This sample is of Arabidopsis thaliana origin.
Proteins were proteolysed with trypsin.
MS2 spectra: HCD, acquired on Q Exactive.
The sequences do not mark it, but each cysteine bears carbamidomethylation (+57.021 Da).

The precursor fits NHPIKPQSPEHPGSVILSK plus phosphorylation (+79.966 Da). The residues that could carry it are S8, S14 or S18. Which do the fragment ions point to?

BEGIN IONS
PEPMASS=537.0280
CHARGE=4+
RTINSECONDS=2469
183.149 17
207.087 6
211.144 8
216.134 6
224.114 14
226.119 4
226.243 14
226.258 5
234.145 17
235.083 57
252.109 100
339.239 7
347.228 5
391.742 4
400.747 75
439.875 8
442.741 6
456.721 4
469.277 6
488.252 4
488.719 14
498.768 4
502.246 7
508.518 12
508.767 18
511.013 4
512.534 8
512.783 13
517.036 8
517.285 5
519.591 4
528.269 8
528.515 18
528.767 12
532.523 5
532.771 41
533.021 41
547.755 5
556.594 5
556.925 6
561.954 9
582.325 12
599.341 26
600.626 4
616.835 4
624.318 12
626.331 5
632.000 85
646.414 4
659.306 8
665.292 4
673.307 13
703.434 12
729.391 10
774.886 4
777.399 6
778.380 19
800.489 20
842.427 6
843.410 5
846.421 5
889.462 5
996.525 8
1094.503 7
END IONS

Agreement with y8++ at 400.747, b11++ at 673.307 and y8 at 800.489 is found for S8 but not for S14. The modification must be on S8, not on S18, to fit y2 at 234.145, y8++ at 400.747 and y8 at 800.489. The answer is S8, corresponding to NHPIKPQS(+79.97)PEHPGSVILSK.

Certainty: 99%
Matched peaks:
mz,ion
234.145,y2 +SK
347.228,y3 +L
646.414,y6 +SVI
703.434,y7 +G
800.489,y8 +P
400.747,y8++
469.277,y9++ +H
582.325,y11++ +PE
778.380,y14++ +PQS(+79.97)
842.427,y15++ +K
561.954,y15+++
632.000,y17+++ +PI
508.518,y18++++ +H
252.109,b2 +NH
673.307,b11++
216.134,y2-H2O
391.742,y8-H2O++
616.835,y12-H3PO4++
729.391,y14-H3PO4++
235.083,b2-NH3
442.741,b8-H3PO4++
624.318,b11-H3PO4++
224.114,a2
512.534,precursor-H3PO4++++
532.523,precursor-H2O++++
532.771,precursor-NH3++++
183.149,int PI-CO
211.144,int PI
226.119,int PQ
339.239,int PIK
508.767,y18++++ M+1
512.783,precursor-H3PO4++++ M+1
533.021,precursor-NH3++++ M+1